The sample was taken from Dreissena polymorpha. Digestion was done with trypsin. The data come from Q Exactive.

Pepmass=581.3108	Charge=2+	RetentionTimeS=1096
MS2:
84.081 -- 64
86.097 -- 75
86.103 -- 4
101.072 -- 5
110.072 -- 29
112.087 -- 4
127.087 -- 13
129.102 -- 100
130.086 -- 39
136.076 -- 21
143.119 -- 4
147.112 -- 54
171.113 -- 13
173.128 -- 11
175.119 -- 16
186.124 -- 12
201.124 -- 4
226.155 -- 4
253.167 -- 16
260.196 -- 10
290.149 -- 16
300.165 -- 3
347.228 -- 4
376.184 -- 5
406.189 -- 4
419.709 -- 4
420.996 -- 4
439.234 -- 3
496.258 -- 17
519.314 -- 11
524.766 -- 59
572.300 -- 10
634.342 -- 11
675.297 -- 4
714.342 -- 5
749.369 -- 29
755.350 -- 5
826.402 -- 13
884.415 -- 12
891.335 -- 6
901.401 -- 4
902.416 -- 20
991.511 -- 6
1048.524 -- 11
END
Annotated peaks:
147.11  y(1)
260.20  y(2)
347.23  y(3)
519.31  y(5)
634.34  y(6)
749.37  y(7)
439.23  y(8)²⁺
991.51  y(10)
496.26  y(10)²⁺
1048.52  y(11)
524.77  y(11)²⁺
171.11  b(2)
714.34  b(8)
902.42  b(10)
129.10  y(1)-H2O
130.09  y(1)-NH3
884.42  b(10)-H2O
143.12  a(2)
572.30  precursor-H2O²⁺
173.13  int SI-CO
186.12  int GK
201.12  int SI
300.17  int GGGK
84.08  imm. K-NH3
86.10  imm. L/I
Putative IDs:
1) LGGGKDDATSIK	99%
Modifications: none
Chemical formula: C48H84N14O19
Monoisotopic mass: 1160.6037 Da
Precursor mass error: +2.9 ppm
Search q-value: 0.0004
Stretches of unproven order: none